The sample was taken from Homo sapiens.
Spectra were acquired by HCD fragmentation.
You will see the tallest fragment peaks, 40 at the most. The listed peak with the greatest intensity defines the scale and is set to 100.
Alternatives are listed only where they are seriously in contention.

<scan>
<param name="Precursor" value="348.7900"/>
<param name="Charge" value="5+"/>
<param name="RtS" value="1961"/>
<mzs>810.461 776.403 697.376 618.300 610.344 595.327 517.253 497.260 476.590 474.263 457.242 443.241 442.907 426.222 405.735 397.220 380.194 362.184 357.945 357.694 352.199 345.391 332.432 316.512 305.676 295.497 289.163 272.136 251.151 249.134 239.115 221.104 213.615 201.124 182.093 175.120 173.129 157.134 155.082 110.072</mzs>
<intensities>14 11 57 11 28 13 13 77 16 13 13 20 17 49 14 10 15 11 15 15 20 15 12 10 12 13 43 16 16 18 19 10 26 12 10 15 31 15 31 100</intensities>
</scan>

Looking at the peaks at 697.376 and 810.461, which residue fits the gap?
Gap 113.085: leucine or isoleucine (L/I), residue mass 113.084.

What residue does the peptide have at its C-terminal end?
Arginine, R.

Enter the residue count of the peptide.
Number of residues: 15.

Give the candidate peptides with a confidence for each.
QALTHLEHLSLAHNR [fairly high]

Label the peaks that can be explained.
- y1, 175.120
- y2, 289.163
- y3, 426.222
- y3 2+, 213.615
- y4, 497.260
- y4 2+, 249.134
- y5, 610.344
- y5 2+, 305.676
- y6, 697.376
- y7, 810.461
- y7 2+, 405.735
- y8 2+, 474.263
- y8 3+, 316.512
- y10 2+, 595.327
- y11 3+, 442.907
- y12 3+, 476.590
- y2-NH3, 272.136
- b2-H2O, 182.093
- b7-NH3, 776.403
- prec-NH3 5+, 345.391
- internal LS-CO, 173.129
- internal LS, 201.124
- internal TH-H2O, 221.104
- internal TH, 239.115
- internal HL, 251.151
- internal LTH, 352.199
- internal HLE-H2O, 362.184
- internal HLE, 380.194
- internal HLEH, 517.253
- imm. H, 110.072
- y11 3+ M+1, 443.241

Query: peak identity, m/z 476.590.
The peak at m/z 476.590 belongs to y12 3+, i.e. the last 12 residues (THLEHLSLAHNR), charge 3+.